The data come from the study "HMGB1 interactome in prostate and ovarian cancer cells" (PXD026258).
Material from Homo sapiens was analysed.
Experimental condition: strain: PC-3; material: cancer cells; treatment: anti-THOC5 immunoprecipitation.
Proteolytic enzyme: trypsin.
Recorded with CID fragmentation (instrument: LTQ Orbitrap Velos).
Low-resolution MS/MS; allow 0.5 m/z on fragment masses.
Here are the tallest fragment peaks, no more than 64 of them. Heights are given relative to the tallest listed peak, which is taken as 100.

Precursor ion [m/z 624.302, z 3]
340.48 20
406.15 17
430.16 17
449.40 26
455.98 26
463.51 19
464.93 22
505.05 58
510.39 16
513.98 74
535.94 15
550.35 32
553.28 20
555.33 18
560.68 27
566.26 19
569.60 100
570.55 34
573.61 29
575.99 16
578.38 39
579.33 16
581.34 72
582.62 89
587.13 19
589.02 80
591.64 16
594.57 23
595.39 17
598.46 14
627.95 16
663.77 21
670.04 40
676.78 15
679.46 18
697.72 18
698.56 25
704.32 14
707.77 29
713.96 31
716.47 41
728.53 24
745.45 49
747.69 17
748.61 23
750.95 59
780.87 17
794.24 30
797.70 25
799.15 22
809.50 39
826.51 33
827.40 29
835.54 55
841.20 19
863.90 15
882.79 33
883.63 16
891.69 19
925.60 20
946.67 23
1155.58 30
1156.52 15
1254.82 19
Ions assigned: 716.47 = y(6), 513.98 = y(8)^2, 505.05 = b(9)^2, 748.61 = b(13)^2, 578.38 = y(9)^2 or b(10)^2, 698.56 = y(6)-18 or b(7)-18, 1155.58 = b(10) or y(9)
Best candidate: [Gln->pyro-Glu]-QTIAGDFEYFLNLNSR
Posterior probability: 0.90
Monoisotopic mass: 1869.8897 Da | Explained intensity: 15% | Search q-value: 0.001 | Species: Homo sapiens | Neutral mass: 1869.884 Da | Residues the ladder does not order: Q1-E8, L11-L13, N14-R16